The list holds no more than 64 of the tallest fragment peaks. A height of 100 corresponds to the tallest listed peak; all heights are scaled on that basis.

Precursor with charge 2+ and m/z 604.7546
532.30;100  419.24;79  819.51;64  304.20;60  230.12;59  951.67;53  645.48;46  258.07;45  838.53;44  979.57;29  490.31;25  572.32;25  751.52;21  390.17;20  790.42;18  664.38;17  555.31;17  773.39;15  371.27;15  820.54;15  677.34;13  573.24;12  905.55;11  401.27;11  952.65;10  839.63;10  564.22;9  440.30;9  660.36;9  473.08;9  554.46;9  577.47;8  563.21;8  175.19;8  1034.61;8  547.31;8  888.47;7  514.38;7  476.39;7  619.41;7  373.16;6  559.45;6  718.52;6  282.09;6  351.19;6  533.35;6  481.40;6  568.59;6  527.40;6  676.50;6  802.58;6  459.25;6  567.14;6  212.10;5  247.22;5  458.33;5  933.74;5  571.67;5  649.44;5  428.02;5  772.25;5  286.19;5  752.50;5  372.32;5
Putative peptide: DNC[Carbamidomethyl]C[Propionamide]ILDER
Assignment confidence: 90%
Modified residues: carbamidomethylation on C3 and propionamide on C4
Monoisotopic mass: 1207.4962 Da
Mass error: -1.2 ppm
Cleavages seen: 7 of 8
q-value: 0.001
Protein match: Fibrinogen gamma chain (FGG, A0AC11BYL8)
Location: 30-38
Protein's organism: Ovis aries
Precursor neutral mass: 1207.495 Da
Order taken from the database: D1-N2
Marked peaks: 175.19 -> y1, 304.20 -> y2, 419.24 -> y3, 532.30 -> y4, 645.48 -> y5, 819.51 -> y6, 979.57 -> y7, 490.31 -> y7^2, 230.12 -> b2, 390.17 -> b3, 564.22 -> b4, 677.34 -> b5, 790.42 -> b6, 905.55 -> b7, 1034.61 -> b8, 286.19 -> y2-H2O, 514.38 -> y4-H2O, 212.10 -> b2-H2O, 373.16 -> b3-NH3, 660.36 -> b5-NH3, 773.39 -> b6-NH3, 888.47 -> b7-NH3, 401.27 -> y3-H2O or y6-H2O^2, 533.35 -> y4 iso1, 820.54 -> y6 iso1

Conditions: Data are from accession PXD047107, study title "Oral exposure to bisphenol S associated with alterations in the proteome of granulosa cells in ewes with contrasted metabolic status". The sample material stems from Ovis aries. The sample: strain: Ile-de-France; material: granulosa cells from preovulatory follicles; fraction: gel band 2. Digest: trypsin. The mass spectrometer used for acquisition was LTQ Orbitrap Velos. Fragment tolerance: 0.5 m/z.